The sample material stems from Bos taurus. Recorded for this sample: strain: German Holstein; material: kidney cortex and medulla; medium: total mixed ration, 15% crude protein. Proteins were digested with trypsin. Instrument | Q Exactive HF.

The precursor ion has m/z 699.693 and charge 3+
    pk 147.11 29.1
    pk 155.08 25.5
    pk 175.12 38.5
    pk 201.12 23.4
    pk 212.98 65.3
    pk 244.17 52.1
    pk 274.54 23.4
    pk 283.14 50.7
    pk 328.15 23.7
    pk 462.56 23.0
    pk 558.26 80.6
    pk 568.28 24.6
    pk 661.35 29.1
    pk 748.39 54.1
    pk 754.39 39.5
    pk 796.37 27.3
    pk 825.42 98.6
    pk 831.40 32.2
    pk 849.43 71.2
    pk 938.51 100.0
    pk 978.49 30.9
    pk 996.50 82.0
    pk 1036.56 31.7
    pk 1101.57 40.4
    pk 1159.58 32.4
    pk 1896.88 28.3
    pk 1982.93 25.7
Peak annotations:
  147.11 y1 +K
  244.17 y2 +P
  661.35 y7
  748.39 y8 +S
  849.43 y9 +T
  996.50 y10 +F
  558.26 b5
  754.39 b7 +PV
  825.42 b8 +A
  938.51 b9 +I
  1101.57 b10 +Y
  978.49 y10-H2O
Proposed sequence: TRGQDPVAIYFTSGTTGTPK - 99%
Mods: none; Formula: C92H145N25O31; Share of listed intensity explained: 60%; Cleavages seen: 10 of 19; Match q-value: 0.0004; Protein's organism: Bos taurus; Precursor neutral mass: 2096.057 Da; Residues the ladder does not order: T1-D5, P6-V7, G14-T18